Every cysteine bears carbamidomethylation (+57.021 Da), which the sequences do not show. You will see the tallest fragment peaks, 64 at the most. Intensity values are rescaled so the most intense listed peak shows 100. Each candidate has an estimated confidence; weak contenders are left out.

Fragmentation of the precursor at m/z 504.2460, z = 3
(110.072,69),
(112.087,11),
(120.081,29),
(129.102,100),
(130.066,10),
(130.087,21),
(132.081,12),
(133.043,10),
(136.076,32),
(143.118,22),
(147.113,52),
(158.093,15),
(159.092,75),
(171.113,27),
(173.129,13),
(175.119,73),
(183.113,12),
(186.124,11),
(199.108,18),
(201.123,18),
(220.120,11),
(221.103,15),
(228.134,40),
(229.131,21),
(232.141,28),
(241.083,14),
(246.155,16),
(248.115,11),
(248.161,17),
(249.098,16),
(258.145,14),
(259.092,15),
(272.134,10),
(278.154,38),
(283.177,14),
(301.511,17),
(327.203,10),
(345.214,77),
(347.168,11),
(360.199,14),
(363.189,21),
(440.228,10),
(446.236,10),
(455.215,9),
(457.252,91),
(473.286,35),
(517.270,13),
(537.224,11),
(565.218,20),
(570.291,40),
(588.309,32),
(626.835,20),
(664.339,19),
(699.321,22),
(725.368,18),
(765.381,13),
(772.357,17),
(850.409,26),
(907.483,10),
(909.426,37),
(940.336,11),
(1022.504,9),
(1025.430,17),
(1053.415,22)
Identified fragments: 110.072 is imm(H), 129.102 is y1-H2O, 130.087 is y1-NH3, 133.043 is imm(C(cam)), 143.118 is a2, 147.113 is y1, 171.113 is b2, 228.134 is b3, 248.161 is y2, 327.203 is y3-H2O, 345.214 is y3, 455.215 is y8^2, 699.321 is y13^2, 772.357 is y7, 909.426 is y8, 1022.504 is y9, 1025.430 is a10, 1053.415 is b10
Rank 1: LGGTCLHN[Ammonia-loss]GCIPTK
Reliability: 70%

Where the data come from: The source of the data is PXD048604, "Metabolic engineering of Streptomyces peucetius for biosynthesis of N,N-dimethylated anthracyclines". Sampled organism(s): Streptomyces peucetius subsp. caesius. Cleaved with trypsin. Instrument: Q Exactive HF; fragmentation: HCD.